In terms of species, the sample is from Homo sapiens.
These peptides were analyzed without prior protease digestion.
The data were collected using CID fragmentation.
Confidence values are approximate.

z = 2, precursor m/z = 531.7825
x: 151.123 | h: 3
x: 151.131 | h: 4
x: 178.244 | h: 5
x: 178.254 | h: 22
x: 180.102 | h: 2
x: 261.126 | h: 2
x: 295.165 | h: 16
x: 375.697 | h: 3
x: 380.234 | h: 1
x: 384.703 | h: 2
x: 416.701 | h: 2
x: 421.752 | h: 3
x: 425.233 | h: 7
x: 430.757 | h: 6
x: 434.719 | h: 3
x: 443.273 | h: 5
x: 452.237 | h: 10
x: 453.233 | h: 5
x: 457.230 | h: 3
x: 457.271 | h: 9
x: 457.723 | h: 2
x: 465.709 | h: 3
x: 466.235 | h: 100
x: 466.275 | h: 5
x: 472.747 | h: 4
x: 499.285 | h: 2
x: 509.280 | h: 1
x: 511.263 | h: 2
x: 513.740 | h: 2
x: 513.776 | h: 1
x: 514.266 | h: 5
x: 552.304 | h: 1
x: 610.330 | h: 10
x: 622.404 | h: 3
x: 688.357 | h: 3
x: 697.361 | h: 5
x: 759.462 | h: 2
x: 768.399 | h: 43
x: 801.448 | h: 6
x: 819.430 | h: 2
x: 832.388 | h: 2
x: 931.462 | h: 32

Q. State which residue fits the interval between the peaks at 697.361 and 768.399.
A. The gap equals 71.038 and corresponds to alanine (A), which has a residue mass of 71.037.

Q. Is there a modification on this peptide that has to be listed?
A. Negative.

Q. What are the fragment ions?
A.
ion	m/z
y2	295.165
y4	453.233
y5	552.304
b4	511.263
b5	610.330
b6	697.361
b7	768.399
b7++	384.703
b8	931.462
b8++	466.235
b7-H2O++	375.697
b8-H2O++	457.230
b8-NH3++	457.723

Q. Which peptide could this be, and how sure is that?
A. {"RPQEVSAYL": "99%"}

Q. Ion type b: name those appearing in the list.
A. b4, b5, b6, b7 and b8.